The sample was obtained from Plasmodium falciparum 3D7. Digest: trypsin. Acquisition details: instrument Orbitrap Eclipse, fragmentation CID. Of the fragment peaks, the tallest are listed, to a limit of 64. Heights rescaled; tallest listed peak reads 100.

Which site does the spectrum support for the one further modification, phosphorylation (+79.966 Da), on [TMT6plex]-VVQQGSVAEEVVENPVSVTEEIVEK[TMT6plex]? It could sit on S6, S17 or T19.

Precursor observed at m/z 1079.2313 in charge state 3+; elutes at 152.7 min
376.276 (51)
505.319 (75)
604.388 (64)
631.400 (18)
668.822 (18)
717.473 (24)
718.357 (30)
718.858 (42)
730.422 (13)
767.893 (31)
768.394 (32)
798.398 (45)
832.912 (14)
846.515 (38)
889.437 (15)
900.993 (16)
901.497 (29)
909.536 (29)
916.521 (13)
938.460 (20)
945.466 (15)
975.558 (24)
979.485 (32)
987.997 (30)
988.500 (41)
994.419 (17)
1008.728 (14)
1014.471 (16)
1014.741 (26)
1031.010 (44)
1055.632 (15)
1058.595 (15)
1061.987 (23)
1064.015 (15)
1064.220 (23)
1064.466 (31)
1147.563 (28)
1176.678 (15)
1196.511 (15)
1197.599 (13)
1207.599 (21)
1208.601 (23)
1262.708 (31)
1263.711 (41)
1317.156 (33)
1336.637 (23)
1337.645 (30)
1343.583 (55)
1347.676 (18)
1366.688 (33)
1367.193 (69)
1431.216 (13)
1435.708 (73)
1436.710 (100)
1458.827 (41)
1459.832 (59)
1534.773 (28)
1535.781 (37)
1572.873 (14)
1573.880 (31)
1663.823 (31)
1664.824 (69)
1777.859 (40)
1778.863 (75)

b11 at 1435.708, y11 at 1458.827 and b14 at 1777.859 can be matched with the modification on S6, but not with it on S17. A fit to b11 at 1435.708, y11 at 1458.827 and b14 at 1777.859 is obtained with S6 and not with T19. S6 carries the modification: [TMT6plex]-VVQQGS[Phospho]VAEEVVENPVSVTEEIVEK[TMT6plex].

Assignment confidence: high, 99%
Marked peaks: y1 (376.276) | y2 (505.319) | y3 (604.388) | y4 (717.473) | y5 (846.515) | y14++ (900.993) | y14++ isotope (901.497) | b7-H3PO4 (909.536) | y6 (975.558) | y7-H2O (1058.595) | b9 (1207.599) | b9 isotope (1208.601) | y9 (1262.708) | y9 isotope (1263.711) | b10 (1336.637) | b10 isotope (1337.645) | b11 (1435.708) | b11 isotope (1436.710) | y11 (1458.827) | y11 isotope (1459.832) | b12 (1534.773) | b12 isotope (1535.781) | y12 (1572.873) | b13 (1663.823) | b14 (1777.859) | b14 isotope (1778.863)